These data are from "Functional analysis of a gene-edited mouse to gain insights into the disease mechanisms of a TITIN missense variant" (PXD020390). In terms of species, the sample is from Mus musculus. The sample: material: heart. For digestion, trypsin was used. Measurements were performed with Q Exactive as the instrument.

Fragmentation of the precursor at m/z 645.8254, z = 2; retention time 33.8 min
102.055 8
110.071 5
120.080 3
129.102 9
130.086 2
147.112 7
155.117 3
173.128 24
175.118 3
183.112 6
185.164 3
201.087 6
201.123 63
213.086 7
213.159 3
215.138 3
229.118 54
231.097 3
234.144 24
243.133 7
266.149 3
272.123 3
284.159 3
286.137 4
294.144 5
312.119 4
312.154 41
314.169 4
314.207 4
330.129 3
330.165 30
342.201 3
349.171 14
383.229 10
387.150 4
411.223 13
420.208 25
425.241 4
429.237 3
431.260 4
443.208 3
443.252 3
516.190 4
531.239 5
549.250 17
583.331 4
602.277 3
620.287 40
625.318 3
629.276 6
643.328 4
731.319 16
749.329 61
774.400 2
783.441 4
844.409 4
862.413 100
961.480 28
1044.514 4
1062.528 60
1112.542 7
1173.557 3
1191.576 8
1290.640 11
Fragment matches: [(147.112, "y1 +K"), (234.144, "y2 +S"), (349.171, "y3 +D"), (420.208, "y4 +A"), (549.250, "y5 +E"), (620.287, "y6 +A"), (749.329, "y7 +E"), (862.413, "y8 +I"), (961.480, "y9 +V"), (1062.528, "y10 +T"), (1191.576, "y11 +E"), (229.118, "b2 +VE"), (330.165, "b3 +T"), (429.237, "b4 +V"), (129.102, "y1-H2O"), (130.086, "y1-NH3"), (531.239, "y5-H2O"), (602.277, "y6-H2O"), (731.319, "y7-H2O"), (844.409, "y8-H2O"), (1044.514, "y10-H2O"), (1173.557, "y11-H2O"), (312.154, "b3-H2O"), (411.223, "b4-H2O"), (201.123, "a2"), (1290.640, "parent"), (185.164, "int(VI-CO)"), (201.087, "int(EA)"), (213.086, "int(ET-H2O)"), (213.159, "int(VI)"), (215.138, "int(IE-CO)"), (231.097, "int(ET)"), (243.133, "int(IE)"), (272.123, "int(AEA)"), (312.119, "int(EAE-H2O)"), (314.169, "int(IEA)"), (314.207, "int(TVI)"), (330.129, "int(EAE)"), (342.201, "int(VIE)"), (387.150, "int(AEAD)"), (443.252, "int(ETVI)"), (102.055, "immonium E")]
Candidate: VETVIEAEADSK, firm, 99%
PTMs: none
Molecular formula: C54H91N13O23
Calculated mass: 1289.6351 Da
Precursor error: +0.9 ppm
Share of listed intensity explained: 86%
Cleavages seen: 11 of 11
Protein match: Titin (Ttn, A2ASS6)
Position in protein: 4180-4191
Species: Mus musculus
Neutral mass: 1289.636 Da
Stretches of unproven order: none